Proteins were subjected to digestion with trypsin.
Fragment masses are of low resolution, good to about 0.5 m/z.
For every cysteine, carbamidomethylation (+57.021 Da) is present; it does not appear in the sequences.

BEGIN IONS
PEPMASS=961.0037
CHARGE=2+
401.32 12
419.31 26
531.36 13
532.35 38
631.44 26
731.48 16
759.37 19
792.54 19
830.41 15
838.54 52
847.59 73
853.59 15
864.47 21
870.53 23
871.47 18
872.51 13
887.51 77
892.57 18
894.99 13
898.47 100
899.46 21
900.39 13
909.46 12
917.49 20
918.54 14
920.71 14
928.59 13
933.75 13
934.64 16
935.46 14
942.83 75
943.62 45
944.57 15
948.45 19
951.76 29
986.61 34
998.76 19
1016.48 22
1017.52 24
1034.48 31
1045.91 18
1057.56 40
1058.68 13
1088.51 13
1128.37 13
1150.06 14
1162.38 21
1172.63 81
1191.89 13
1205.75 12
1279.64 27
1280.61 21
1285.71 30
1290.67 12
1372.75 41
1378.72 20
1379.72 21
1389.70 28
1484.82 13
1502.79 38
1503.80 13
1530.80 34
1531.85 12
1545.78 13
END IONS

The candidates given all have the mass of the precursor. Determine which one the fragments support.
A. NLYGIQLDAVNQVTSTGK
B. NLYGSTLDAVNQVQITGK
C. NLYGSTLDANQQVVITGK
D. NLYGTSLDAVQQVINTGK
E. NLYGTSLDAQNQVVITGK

D. Ion types: b and y; matched: 4 for A, 11 for B, 10 for C, 19 for D and 10 for E.

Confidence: 0.99
Fragment assignments:
m/z 419.31: y4
m/z 532.35: y5
m/z 631.44: y6
m/z 759.37: y7
m/z 847.59: y16²⁺
m/z 864.47: b8
m/z 870.53: y8-NH3
m/z 887.51: y8
m/z 917.49: b9-H2O
m/z 918.54: b9-H2O isotope
m/z 986.61: y9
m/z 1016.48: b10-H2O
m/z 1017.52: b10-NH3
m/z 1034.48: b10
m/z 1057.56: y10
m/z 1058.68: y10 isotope
m/z 1172.63: y11
m/z 1285.71: y12
m/z 1290.67: b12
m/z 1372.75: y13
m/z 1389.70: b13
m/z 1484.82: b14-H2O
m/z 1502.79: b14
m/z 1503.80: b14 isotope
m/z 1530.80: y15
m/z 1531.85: y15 isotope